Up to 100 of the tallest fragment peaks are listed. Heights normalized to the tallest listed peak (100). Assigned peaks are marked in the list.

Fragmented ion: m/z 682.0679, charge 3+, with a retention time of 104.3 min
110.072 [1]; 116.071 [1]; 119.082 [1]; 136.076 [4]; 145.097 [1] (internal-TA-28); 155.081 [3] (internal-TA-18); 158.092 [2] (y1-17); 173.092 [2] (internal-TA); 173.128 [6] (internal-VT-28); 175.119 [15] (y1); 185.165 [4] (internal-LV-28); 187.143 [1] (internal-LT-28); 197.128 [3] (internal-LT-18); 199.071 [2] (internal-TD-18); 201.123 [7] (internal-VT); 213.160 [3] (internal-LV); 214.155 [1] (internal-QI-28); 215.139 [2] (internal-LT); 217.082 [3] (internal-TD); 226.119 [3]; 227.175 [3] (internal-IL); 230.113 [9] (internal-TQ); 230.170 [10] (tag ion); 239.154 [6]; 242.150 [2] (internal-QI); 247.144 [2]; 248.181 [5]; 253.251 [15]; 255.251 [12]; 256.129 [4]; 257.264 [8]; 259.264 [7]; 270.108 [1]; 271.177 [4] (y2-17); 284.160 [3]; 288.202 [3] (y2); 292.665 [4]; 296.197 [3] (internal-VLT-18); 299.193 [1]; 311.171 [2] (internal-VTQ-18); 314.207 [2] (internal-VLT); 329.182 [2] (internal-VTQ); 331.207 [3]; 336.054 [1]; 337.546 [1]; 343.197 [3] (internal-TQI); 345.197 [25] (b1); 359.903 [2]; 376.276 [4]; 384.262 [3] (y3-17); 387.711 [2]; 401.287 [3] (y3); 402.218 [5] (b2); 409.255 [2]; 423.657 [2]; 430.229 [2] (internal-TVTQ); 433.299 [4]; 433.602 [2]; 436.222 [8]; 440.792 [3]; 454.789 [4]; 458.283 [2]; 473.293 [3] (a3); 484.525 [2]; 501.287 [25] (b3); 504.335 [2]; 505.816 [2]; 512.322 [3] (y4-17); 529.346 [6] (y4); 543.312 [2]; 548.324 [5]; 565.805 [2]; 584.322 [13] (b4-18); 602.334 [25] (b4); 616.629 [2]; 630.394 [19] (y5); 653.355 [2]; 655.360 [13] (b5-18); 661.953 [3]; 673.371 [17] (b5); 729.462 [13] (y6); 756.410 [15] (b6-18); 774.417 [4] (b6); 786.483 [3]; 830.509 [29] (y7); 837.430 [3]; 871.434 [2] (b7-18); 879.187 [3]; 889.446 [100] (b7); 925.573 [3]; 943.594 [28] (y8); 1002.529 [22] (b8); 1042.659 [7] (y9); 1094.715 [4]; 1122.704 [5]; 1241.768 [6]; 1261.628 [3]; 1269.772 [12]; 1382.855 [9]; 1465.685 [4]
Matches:
1) [TMT6plex]-S[Formyl]GVTATDLVLTVTQILR, 90%
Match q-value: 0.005
Protein: Aconitate hydratase (KIW84_024425, A0A9D4YK54)
Measured neutral mass: 2043.182 Da

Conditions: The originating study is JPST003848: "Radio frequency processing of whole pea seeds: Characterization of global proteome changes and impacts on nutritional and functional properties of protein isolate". Species of origin: Lathyrus oleraceus subsp. oleraceus. The sample: material: seed protein isolate. Proteins were subjected to digestion with trypsin. Data were collected on Q Exactive.